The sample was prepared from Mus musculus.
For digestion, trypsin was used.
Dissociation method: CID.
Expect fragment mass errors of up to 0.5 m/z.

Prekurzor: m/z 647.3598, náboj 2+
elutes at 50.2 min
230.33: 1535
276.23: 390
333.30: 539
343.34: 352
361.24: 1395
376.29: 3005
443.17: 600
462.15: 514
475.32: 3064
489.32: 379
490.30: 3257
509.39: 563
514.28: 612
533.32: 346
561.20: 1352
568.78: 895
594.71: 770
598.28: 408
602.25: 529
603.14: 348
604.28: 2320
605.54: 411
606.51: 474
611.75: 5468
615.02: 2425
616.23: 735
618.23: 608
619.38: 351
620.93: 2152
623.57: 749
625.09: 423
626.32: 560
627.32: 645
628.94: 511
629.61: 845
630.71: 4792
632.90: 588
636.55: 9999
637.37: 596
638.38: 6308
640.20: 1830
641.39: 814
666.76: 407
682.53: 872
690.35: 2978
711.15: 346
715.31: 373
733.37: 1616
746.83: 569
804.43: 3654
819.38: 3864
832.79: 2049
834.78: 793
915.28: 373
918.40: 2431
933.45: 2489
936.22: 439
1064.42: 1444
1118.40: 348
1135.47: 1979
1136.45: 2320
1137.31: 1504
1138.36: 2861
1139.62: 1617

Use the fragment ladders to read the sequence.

Given a precursor m/z of 647.3598 and a charge of 2+, the neutral mass equals 1292.705 Da.

From the C-terminus, the y series, with water plus one proton (19.018) as its origin:
y1 376.29: +357.27 = K(+229.16)
y2 475.32: +99.03 = V
y3 604.28: +128.96 = E
y4 733.37: +129.09 = E
y5 804.43: +71.06 = A
y6 933.45: +129.02 = E
MH+ - last y ion: 360.26 = M with the terminal +229.16

b series, reading in from the N-terminus, initial value a proton (1.007):
b1 361.24: +360.23 = M with the terminal +229.16
b2 490.30: +129.06 = E
b3 561.20: +70.90 = A
b4 690.35: +129.15 = E
b5 819.38: +129.03 = E
b6 918.40: +99.02 = V
Final b -> MH+ less water: 357.30 = K(+229.16)

The matched sequence, (tmt)-MEAEEVK(tmt), has a theoretical mass of 1292.705 Da.

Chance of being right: 99%
Fragment assignments: 333.30 = a1 | 361.24 = b1 | 376.29 = y1 | 462.15 = a2 | 475.32 = y2 | 490.30 = b2 | 533.32 = a3 | 561.20 = b3 | 604.28 = y3 | 638.38 = parent-H2O 2+ | 690.35 = b4 | 715.31 = y4-H2O | 733.37 = y4 | 804.43 = y5 | 819.38 = b5 | 918.40 = b6 | 933.45 = y6